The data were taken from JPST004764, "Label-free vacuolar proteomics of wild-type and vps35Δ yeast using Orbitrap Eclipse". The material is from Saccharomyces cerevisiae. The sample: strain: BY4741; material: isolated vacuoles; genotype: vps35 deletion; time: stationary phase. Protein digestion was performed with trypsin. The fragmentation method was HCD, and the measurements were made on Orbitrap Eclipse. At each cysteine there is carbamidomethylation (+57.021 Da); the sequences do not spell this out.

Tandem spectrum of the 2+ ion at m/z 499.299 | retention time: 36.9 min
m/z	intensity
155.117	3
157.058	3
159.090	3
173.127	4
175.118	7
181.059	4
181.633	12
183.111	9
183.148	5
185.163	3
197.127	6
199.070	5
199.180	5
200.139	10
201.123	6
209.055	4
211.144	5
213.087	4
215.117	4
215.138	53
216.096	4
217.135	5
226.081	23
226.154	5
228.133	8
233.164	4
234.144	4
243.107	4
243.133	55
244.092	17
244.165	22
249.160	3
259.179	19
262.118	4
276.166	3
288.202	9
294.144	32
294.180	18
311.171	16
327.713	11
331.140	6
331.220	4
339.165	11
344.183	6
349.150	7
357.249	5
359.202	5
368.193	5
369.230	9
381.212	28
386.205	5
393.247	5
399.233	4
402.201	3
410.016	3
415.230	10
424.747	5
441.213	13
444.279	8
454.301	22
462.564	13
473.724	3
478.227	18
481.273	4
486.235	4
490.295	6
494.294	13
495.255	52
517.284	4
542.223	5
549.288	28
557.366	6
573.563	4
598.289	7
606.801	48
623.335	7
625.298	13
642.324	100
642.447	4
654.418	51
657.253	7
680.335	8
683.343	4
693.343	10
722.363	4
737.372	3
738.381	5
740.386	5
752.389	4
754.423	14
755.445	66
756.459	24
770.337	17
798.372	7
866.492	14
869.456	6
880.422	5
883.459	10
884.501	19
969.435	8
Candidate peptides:
* IETPLSLPK	0.99
PTMs: none | Monoisotopic mass: 996.5855 Da | Explained intensity: 24% | Cleavages seen: 7 of 8 | Protein match: Protein FMP27, mitochondrial (FMP27, Q06179) | Position in protein: 1044-1052 | Precursor neutral mass: 996.583 Da | Residues the ladder does not order: P8-K9
Peak identities: 215.14 (a2); 226.15 (y2-H2O); 243.13 (b2); 244.17 (y2); 327.71 (y6++); 344.18 (b3); 357.25 (y3); 369.23 (y7-H2O++); 444.28 (y4); 490.30 (precursor-H2O++); 557.37 (y5); 623.34 (b6-H2O); 654.42 (y6); 754.42 (b7); 866.49 (y8-H2O); 884.50 (y8)